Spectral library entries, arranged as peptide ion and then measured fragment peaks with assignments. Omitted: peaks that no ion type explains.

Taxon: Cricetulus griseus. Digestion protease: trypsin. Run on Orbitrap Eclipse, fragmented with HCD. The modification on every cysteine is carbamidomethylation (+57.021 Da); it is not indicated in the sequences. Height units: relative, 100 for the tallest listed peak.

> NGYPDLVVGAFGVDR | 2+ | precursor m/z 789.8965
1. [172.071, 33.1] b2
2. [175.119, 16.9] y1
3. [304.165, 21.3] internal FGV
4. [318.108, 15.0] b3-NH3
5. [326.171, 16.4] internal PDL
6. [335.134, 46.4] b3
7. [361.185, 46.9] y7^2
8. [425.236, 14.5] internal PDLV
9. [646.334, 18.4] y6-H2O
10. [721.361, 43.2] y7
11. [820.426, 47.0] y8
12. [919.499, 30.2] y9
13. [1032.583, 14.4] y10
14. [1147.604, 11.2] y11
15. [1244.659, 100.0] y12
ID confidence: 99%

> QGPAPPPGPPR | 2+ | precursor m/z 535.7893
1. [168.076, 15.5] b2-H2O
2. [175.118, 22.4] y1
3. [186.087, 9.2] b2
4. [266.112, 37.2] b3-NH3
5. [283.140, 15.3] b3
6. [310.679, 15.0] y6^2
7. [336.164, 21.1] b4-H2O
8. [337.153, 12.0] b4-NH3
9. [359.205, 100.0] y7^2
10. [523.301, 18.5] y5
11. [526.789, 51.5] prec-H2O^2
12. [620.350, 35.2] y6
13. [717.401, 88.7] y7
14. [885.494, 22.3] y9
ID confidence: 99%

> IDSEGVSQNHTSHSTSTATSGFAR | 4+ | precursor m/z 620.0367
1. [171.074, 10.9] internal TS-H2O
2. [175.069, 10.6] internal DS-CO
3. [175.119, 15.8] y1
4. [189.087, 32.0] internal TS
5. [201.123, 72.4] a2
6. [203.065, 15.0] internal DS
7. [217.081, 33.2] internal SE
8. [229.117, 100.0] b2
9. [274.103, 33.8] internal SEG
10. [316.149, 11.4] b3
11. [389.130, 28.8] internal DSEG
12. [450.244, 36.7] y4
13. [537.276, 70.0] y5
14. [611.789, 14.5] y12^2
15. [638.324, 90.6] y6
16. [678.318, 34.9] y20^3
17. [709.362, 51.7] y7
18. [721.333, 13.9] y21^3
19. [750.340, 46.5] y22^3
20. [765.350, 11.5] y15-H2O^2
21. [774.359, 19.2] y15^2
22. [788.683, 39.0] y23^3
23. [810.412, 38.2] y8
24. [831.384, 19.0] y16^2
25. [886.902, 13.5] y17-NH3^2
26. [897.440, 61.2] y9
27. [929.928, 25.4] y18-H2O^2
28. [938.927, 96.7] y18^2
29. [988.463, 16.4] y19^2
30. [998.485, 32.5] y10
31. [1016.973, 49.6] y20^2
32. [1085.519, 38.4] y11
ID confidence: 99%

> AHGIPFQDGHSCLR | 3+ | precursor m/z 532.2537
1. [175.118, 29.2] y1
2. [181.108, 25.0] a2
3. [195.088, 9.8] internal HG
4. [209.103, 72.4] b2
5. [217.132, 19.1] internal PF-CO
6. [245.127, 12.3] internal PF
7. [266.124, 44.6] b3
8. [288.202, 18.1] y2
9. [308.171, 6.7] internal HGI
10. [336.663, 7.3] y5^2
11. [351.213, 11.1] a4
12. [365.176, 12.3] y6^2
13. [373.185, 7.3] internal PFQ
14. [379.208, 16.3] b4
15. [448.232, 9.1] y3
16. [477.716, 6.0] y8-H2O^2
17. [478.207, 13.7] y8-NH3^2
18. [486.718, 8.7] y8^2
19. [488.213, 8.5] internal PFQD
20. [508.576, 30.9] y13^3
21. [535.263, 32.0] y4
22. [560.252, 16.6] y9^2
23. [599.774, 11.1] y10-H2O^2
24. [600.270, 17.2] y10-NH3^2
25. [608.779, 100.0] y10^2
26. [672.321, 13.8] y5
27. [693.828, 11.3] y12^2
28. [729.345, 25.0] y6
29. [844.370, 31.0] y7
30. [972.426, 21.4] y8
31. [1119.503, 9.2] y9
32. [1216.552, 9.4] y10
ID confidence: 99%

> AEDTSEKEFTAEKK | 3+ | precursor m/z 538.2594
1. [173.092, 100.0] a2
2. [189.087, 11.6] internal TS
3. [201.087, 55.7] b2
4. [275.210, 18.3] y2
5. [576.334, 24.2] y5
6. [598.807, 20.0] y10^2
7. [649.336, 40.3] y11^2
8. [697.839, 29.8] y12-H2O^2
9. [706.845, 90.0] y12^2
10. [762.361, 20.0] y13-H2O^2
11. [771.374, 29.8] y13^2
12. [852.436, 17.7] y7
ID confidence: 99%